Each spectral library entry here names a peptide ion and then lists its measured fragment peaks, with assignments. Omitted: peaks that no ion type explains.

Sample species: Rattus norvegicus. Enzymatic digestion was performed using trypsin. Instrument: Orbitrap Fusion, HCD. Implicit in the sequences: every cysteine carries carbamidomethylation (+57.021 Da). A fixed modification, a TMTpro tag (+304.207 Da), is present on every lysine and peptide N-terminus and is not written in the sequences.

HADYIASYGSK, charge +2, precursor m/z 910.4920
136.076 | 4 (immonium Y)
305.214 | 29 (intact tag)
350.134 | 4 (int ADY)
414.278 | 42 (a1)
442.273 | 68 (b1)
451.320 | 31 (y1)
485.315 | 4 (a2)
513.310 | 24 (b2)
538.352 | 16 (y2)
595.373 | 35 (y3)
628.337 | 100 (b3)
758.436 | 25 (y4)
763.406 | 24 (a4)
791.401 | 53 (b4)
827.456 | 4 (y5-H2O)
845.468 | 30 (y5)
876.489 | 9 (a5)
898.493 | 4 (y6-H2O)
904.484 | 30 (b5)
916.504 | 21 (y6)
975.520 | 18 (b6)
1029.585 | 8 (y7)
1044.541 | 13 (b7-H2O)
1062.551 | 6 (b7)
1192.650 | 5 (y8)
1207.602 | 6 (b8-H2O)
1225.610 | 3 (b8)
1351.658 | 3 (b10-H2O)
Match confidence: confident, 99%

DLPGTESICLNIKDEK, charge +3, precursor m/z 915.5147
305.214 | 30 (intact tag)
385.171 | 5 (int PGTE)
392.247 | 3 (a1)
420.241 | 100 (b1)
434.293 | 9 (y1-NH3)
451.320 | 33 (y1)
505.329 | 10 (a2)
533.325 | 38 (b2)
562.351 | 5 (y2-H2O)
580.361 | 24 (y2)
620.891 | 4 (y5++)
687.399 | 4 (b4)
695.388 | 9 (y3)
760.449 | 4 (a5)
788.446 | 4 (b5)
917.488 | 9 (b6)
986.509 | 7 (b7-H2O)
1004.521 | 6 (b7)
1106.607 | 7 (y14++)
1127.687 | 7 (y4)
1277.634 | 4 (b9)
1354.817 | 4 (y6)
1467.891 | 4 (y7)
1504.752 | 4 (b11)
1828.051 | 3 (y10)
Match confidence: confident, 99%